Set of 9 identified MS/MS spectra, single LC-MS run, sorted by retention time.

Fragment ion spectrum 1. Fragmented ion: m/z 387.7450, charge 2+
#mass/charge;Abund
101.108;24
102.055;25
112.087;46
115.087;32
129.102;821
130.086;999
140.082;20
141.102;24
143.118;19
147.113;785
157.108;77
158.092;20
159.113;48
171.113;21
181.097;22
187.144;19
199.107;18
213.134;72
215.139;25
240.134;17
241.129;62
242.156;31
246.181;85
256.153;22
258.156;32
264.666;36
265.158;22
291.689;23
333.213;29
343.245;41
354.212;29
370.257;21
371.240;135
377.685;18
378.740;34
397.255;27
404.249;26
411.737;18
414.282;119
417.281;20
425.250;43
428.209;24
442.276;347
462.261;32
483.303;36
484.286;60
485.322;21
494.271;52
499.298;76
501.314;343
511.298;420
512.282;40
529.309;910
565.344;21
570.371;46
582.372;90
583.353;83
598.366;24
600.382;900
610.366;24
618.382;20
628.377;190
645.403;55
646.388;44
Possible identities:
  RTLASVK (prob. 99%)
Monoisotopic mass: 773.4759 Da
Intensity explained: 84%
Cleavages seen: 6 of 6
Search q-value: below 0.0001
Measured neutral mass: 773.475 Da
Fragment ions: immonium K at 101.108 | immonium R-NH3 at 112.087 | y1-H2O at 129.102 | y1-NH3 at 130.086 | y1 at 147.113 | internal TL-CO at 187.144 | internal TL at 215.139 | b2-NH3 at 241.129 | y2 at 246.181 | b5-H2O++ at 256.153 | b2 at 258.156 | b5++ at 265.158 | y3 at 333.213 | a3 at 343.245 | b3-NH3 at 354.212 | b3 at 371.240 | p-H2O++ at 378.740 | y4 at 404.249 | a4 at 414.282 | b4-NH3 at 425.250 | b4 at 442.276 | a5 at 501.314 | b5-H2O at 511.298 | b5-NH3 at 512.282 | b5 at 529.309 | a6 at 600.382 | b6-H2O at 610.366 | y6 at 618.382 | b6 at 628.377

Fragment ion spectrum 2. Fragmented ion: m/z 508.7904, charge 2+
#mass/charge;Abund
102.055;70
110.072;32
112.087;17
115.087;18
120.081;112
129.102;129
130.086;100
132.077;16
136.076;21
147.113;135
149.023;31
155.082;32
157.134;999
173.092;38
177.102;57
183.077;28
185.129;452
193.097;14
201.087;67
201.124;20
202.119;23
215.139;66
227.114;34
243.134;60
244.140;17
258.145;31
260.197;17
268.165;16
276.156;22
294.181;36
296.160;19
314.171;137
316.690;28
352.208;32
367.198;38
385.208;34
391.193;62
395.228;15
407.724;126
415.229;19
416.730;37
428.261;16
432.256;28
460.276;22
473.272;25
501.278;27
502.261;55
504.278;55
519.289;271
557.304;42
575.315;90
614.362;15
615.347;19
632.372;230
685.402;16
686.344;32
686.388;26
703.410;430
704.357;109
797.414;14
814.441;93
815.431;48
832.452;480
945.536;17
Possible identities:
  ALEAISREK (prob. 99%)
Monoisotopic mass: 1015.5662 Da
Intensity explained: 83%
Cleavages seen: 8 of 8
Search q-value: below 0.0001
Measured neutral mass: 1015.566 Da
Fragment ions: immonium E at 102.055 | immonium R-NH3 at 112.087 | y1-H2O at 129.102 | y1-NH3 at 130.086 | y1 at 147.113 | a2 at 157.134 | internal EA-CO at 173.092 | internal EA-H2O at 183.077 | b2 at 185.129 | internal EA at 201.087 | internal IS at 201.124 | internal LE-CO at 215.139 | internal LE at 243.134 | internal SR at 244.140 | y2-H2O at 258.145 | y2 at 276.156 | b3-H2O at 296.160 | b3 at 314.171 | y5++ at 316.690 | y6++ at 352.208 | b4-H2O at 367.198 | b4 at 385.208 | y7-H2O++ at 407.724 | y3-NH3 at 415.229 | y7++ at 416.730 | internal AISR at 428.261 | y3 at 432.256 | y8++ at 473.272 | y4-H2O at 501.278 | y4-NH3 at 502.261 | y4 at 519.289 | y5-H2O at 614.362 | y5-NH3 at 615.347 | y5 at 632.372 | y6-H2O at 685.402 | y6-NH3 at 686.388 | y6 at 703.410 | y7-H2O at 814.441 | y7-NH3 at 815.431 | y7 at 832.452 | y8 at 945.536

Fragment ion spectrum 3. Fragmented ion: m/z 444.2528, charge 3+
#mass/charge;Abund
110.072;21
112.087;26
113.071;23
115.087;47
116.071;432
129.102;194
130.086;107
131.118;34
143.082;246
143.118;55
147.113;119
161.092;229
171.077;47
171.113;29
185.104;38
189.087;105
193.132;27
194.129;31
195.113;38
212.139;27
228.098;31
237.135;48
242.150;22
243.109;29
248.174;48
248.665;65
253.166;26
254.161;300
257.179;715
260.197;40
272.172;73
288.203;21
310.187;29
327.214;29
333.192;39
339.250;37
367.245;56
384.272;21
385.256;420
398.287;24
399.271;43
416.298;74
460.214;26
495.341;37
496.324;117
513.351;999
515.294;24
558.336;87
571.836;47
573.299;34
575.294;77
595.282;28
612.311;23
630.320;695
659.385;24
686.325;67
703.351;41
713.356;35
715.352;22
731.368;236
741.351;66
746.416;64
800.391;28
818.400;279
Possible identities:
  STGLRTSDPRLK (prob. 99%)
Monoisotopic mass: 1329.7365 Da
Intensity explained: 54%
Cleavages seen: 6 of 11
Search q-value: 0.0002
Measured neutral mass: 1329.737 Da
Fragment ions: immonium R-NH3 at 112.087 | y1-H2O at 129.102 | y1-NH3 at 130.086 | internal GL-CO at 143.118 | y1 at 147.113 | a2 at 161.092 | b2-H2O at 171.077 | internal GL at 171.113 | b2 at 189.087 | b3-H2O at 228.098 | y4-NH3++ at 248.665 | internal PR at 254.161 | y4++ at 257.179 | y2 at 260.197 | internal GLR at 327.214 | internal PRL at 367.245 | y3-H2O at 398.287 | y3-NH3 at 399.271 | y3 at 416.298 | internal RTSD at 460.214 | y4-H2O at 495.341 | y4-NH3 at 496.324 | y4 at 513.351 | b5 at 515.294 | y10++ at 571.836 | b8-H2O at 800.391 | b8 at 818.400

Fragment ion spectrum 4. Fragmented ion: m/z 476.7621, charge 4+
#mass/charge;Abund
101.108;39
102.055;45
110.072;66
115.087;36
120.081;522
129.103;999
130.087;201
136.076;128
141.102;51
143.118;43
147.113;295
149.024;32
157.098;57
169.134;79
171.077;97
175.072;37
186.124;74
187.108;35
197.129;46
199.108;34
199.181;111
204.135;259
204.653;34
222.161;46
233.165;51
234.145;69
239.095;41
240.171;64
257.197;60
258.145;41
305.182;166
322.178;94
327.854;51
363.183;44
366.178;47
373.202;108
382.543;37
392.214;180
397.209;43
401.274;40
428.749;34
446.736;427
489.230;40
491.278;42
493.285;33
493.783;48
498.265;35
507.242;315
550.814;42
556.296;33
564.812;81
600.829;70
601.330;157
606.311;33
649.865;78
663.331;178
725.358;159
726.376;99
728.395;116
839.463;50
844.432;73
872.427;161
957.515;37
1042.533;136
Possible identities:
  KKPVEQRDFIGVDSTGK (prob. 99%)
Monoisotopic mass: 1903.0163 Da
Intensity explained: 59%
Cleavages seen: 10 of 16
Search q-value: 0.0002
Measured neutral mass: 1903.019 Da
Fragment ions: a1 at 101.108 | immonium E at 102.055 | immonium F at 120.081 | b2++ at 129.103 | y1-NH3 at 130.087 | y1 at 147.113 | internal GV at 157.098 | internal PV-CO at 169.134 | y2-H2O at 186.124 | y2-NH3 at 187.108 | internal PV at 197.129 | y2 at 204.135 | b2-NH3 at 240.171 | b2 at 257.197 | y3 at 305.182 | b8+++ at 327.854 | y4 at 392.214 | y5-H2O at 489.230 | b8++ at 491.278 | y5 at 507.242 | b9-NH3++ at 556.296 | b9++ at 564.812 | y6 at 606.311 | b11++ at 649.865 | y7 at 663.331 | internal PVEQRD at 725.358

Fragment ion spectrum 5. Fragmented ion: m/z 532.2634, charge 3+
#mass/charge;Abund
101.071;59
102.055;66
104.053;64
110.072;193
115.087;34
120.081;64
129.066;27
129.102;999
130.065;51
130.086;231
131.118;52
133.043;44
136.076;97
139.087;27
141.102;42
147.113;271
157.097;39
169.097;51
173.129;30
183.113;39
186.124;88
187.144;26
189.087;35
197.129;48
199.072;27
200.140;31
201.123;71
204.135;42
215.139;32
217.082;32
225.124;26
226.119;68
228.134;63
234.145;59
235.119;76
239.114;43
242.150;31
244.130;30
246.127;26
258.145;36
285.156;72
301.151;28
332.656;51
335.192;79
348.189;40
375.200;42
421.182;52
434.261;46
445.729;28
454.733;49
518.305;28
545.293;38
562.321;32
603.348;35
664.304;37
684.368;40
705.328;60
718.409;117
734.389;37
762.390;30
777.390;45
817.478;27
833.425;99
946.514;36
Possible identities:
  GKDTSC(cam)LAERWSGK (prob. 90%)
Monoisotopic mass: 1593.7569 Da
Intensity explained: 45%
Cleavages seen: 7 of 13
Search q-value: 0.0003
Measured neutral mass: 1593.768 Da
Fragment ions: immonium E at 102.055 | y1-H2O at 129.102 | y1-NH3 at 130.086 | immonium C(cam) at 133.043 | y1 at 147.113 | b2-NH3 at 169.097 | b2 at 186.124 | y2 at 204.135 | b3 at 301.151 | y12++ at 705.328 | y6 at 762.390 | y7 at 833.425 | y8 at 946.514

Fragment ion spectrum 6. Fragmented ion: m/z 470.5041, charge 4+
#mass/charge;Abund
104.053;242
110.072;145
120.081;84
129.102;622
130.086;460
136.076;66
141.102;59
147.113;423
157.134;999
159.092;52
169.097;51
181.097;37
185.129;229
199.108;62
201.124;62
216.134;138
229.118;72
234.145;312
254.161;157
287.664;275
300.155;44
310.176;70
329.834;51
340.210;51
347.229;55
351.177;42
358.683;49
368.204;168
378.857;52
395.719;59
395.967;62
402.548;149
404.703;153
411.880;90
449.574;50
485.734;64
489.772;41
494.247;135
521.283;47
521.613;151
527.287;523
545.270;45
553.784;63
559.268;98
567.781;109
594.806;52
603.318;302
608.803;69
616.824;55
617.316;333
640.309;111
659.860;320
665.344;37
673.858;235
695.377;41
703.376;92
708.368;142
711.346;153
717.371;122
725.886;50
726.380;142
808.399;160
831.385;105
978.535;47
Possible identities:
  ALDPRNPHNDRFVLSK (prob. 90%)
Monoisotopic mass: 1877.9860 Da
Intensity explained: 49%
Cleavages seen: 7 of 15
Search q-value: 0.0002
Measured neutral mass: 1877.987 Da
Fragment ions: immonium H at 110.072 | immonium F at 120.081 | y1-H2O at 129.102 | y1-NH3 at 130.086 | y1 at 147.113 | a2 at 157.134 | b2 at 185.129 | y2-H2O at 216.134 | y2 at 234.145 | b3 at 300.155 | y3 at 347.229 | internal PRN at 368.204 | y13++++ at 395.719 | y13++++ iso1 at 395.967 | y8++ at 489.772 | y13+++ at 527.287 | y15+++ at 603.318 | y8 at 978.535

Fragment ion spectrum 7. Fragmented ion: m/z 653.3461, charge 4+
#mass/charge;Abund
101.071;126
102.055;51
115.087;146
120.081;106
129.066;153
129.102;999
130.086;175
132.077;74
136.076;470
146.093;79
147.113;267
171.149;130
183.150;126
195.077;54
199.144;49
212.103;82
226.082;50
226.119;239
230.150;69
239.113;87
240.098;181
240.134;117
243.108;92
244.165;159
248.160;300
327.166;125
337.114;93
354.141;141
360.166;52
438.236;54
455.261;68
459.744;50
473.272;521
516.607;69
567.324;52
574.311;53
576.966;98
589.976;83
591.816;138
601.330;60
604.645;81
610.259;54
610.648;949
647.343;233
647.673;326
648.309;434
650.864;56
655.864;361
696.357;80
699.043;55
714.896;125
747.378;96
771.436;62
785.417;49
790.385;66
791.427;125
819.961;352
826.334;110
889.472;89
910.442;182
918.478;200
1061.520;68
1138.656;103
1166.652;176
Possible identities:
  QQNQESEKPLQVARVESSVPQTK (prob. 90%)
Monoisotopic mass: 2609.3409 Da
Intensity explained: 38%
Cleavages seen: 9 of 22
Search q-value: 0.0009
Measured neutral mass: 2609.355 Da
Fragment ions: a1 at 101.071 | immonium E at 102.055 | y1-H2O at 129.102 | y1-NH3 at 130.086 | y1 at 147.113 | y2-H2O at 230.150 | b2-H2O at 239.113 | b2-NH3 at 240.098 | y2 at 248.160 | internal PQT at 327.166 | b3-NH3 at 354.141 | y4-H2O at 455.261 | y4 at 473.272 | y11++ at 601.330 | b5-H2O at 610.259 | y12++ at 650.864 | y13++ at 714.896 | y14++ at 771.436 | y21+++ at 785.417 | y15++ at 819.961 | b7-H2O at 826.334

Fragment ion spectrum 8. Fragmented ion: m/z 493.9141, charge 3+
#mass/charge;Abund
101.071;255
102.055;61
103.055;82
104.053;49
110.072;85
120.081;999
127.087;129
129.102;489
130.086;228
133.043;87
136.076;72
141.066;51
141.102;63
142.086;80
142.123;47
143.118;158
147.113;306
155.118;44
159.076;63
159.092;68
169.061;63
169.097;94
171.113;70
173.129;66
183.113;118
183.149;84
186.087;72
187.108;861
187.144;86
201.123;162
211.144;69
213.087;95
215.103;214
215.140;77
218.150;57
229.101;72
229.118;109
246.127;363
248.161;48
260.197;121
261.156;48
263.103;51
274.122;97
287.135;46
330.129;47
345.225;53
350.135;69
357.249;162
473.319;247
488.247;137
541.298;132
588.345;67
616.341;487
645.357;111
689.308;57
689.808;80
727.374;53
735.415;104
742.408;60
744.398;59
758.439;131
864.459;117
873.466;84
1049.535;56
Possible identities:
  C(cam)LFDSLQPERSK (prob. 90%)
Monoisotopic mass: 1478.7188 Da
Intensity explained: 42%
Cleavages seen: 4 of 11
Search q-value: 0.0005
Measured neutral mass: 1478.720 Da
Fragment ions: immonium Q at 101.071 | immonium E at 102.055 | immonium F at 120.081 | y1-H2O at 129.102 | y1-NH3 at 130.086 | a1 at 133.043 | y1 at 147.113 | a2 at 246.127 | b2 at 274.122 | internal FDS at 350.135 | p-NH3+++ at 488.247 | y5 at 616.341 | y6-NH3 at 727.374 | y6 at 744.398

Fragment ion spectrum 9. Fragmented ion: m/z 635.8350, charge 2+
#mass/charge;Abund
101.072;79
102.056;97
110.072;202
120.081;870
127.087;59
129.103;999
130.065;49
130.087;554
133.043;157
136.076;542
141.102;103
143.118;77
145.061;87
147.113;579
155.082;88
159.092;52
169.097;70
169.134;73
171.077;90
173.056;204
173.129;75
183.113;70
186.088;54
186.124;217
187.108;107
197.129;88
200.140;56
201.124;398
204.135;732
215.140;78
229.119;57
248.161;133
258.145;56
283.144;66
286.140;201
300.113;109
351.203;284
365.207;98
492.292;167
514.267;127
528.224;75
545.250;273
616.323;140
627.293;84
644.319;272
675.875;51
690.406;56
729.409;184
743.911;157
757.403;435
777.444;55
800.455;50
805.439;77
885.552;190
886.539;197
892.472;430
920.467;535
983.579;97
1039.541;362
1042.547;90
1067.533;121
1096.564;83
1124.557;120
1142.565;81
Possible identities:
  DLC(cam)RVLYFGK (prob. 99%)
Monoisotopic mass: 1269.6540 Da
Intensity explained: 71%
Cleavages seen: 7 of 9
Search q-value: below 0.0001
Measured neutral mass: 1269.655 Da
Fragment ions: immonium F at 120.081 | y1-H2O at 129.103 | y1-NH3 at 130.087 | immonium C(cam) at 133.043 | immonium Y at 136.076 | y1 at 147.113 | y2-H2O at 186.124 | y2-NH3 at 187.108 | a2 at 201.124 | y2 at 204.135 | b2 at 229.119 | y3 at 351.203 | y4 at 514.267 | b4-NH3 at 528.224 | b4 at 545.250 | a5 at 616.323 | b5-NH3 at 627.293 | b5 at 644.319 | a6 at 729.409 | b6 at 757.403 | a7 at 892.472 | b7 at 920.467 | a8 at 1039.541 | y8 at 1042.547 | b8 at 1067.533 | a9 at 1096.564 | b9 at 1124.557

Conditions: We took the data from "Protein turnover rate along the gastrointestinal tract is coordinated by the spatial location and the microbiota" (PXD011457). The sample under study is from Mus musculus. Sample conditions: fraction: SAX fraction pH 11. The enzyme used for digestion was trypsin. Frag. method: HCD.